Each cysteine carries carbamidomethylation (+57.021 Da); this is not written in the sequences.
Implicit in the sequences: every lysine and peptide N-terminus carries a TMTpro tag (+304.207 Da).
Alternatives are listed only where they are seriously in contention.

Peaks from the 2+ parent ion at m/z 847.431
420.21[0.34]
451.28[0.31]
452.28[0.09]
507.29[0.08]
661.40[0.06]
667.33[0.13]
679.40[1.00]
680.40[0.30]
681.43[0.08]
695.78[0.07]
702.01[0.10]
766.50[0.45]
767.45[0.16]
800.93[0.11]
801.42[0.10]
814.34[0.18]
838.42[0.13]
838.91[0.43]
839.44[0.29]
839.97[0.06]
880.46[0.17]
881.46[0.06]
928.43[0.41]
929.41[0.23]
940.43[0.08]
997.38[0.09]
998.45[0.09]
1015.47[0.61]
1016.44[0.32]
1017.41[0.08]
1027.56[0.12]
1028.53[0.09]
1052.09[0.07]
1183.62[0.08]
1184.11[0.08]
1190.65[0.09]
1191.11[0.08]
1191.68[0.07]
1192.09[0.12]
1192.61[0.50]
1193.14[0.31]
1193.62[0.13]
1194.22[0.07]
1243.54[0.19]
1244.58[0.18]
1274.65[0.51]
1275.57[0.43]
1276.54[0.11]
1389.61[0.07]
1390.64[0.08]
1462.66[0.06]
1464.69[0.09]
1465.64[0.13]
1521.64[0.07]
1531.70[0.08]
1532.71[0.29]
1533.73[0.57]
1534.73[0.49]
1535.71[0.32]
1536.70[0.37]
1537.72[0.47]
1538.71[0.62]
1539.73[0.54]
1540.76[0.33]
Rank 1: DSCFNSPMK
How sure: confident
Chemical formula: C60[13C]14H118N14[15N]4O22S2
Calculated monoisotopic mass: 1692.8461 Da
Intensity explained: 48%
Neutral mass: 1692.847 Da
Order not fixed by the main ion series: P7-M8
Marked peaks:
679.40 y3
1015.47 b6
1274.65 y8
766.50 y4
838.91 precursor-H2O++
1275.57 y8 isotope
928.43 b5
420.21 b1
1016.44 b6 isotope
451.28 y1
680.40 y3 isotope
929.41 b5 isotope
1243.54 b8
1244.58 b8 isotope
814.34 b4
880.46 y5
767.45 y4 isotope
667.33 b3
1027.56 y6
997.38 b6-H2O
452.28 y1 isotope
1028.53 y6 isotope
507.29 b2
881.46 y5 isotope
661.40 y3-H2O

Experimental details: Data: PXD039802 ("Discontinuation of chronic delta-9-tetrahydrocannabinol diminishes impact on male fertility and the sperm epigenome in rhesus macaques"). Biological source: Macaca mulatta. Sample conditions: run type: fraction series; material: seminal fluid; mixed conditions: pre-THC, moderate THC, heavy THC and post-discontinuation samples plus pooled reference. The digestion used trypsin. Spectrometer: Orbitrap Fusion. The fragment scans are low resolution (about ±0.5 m/z).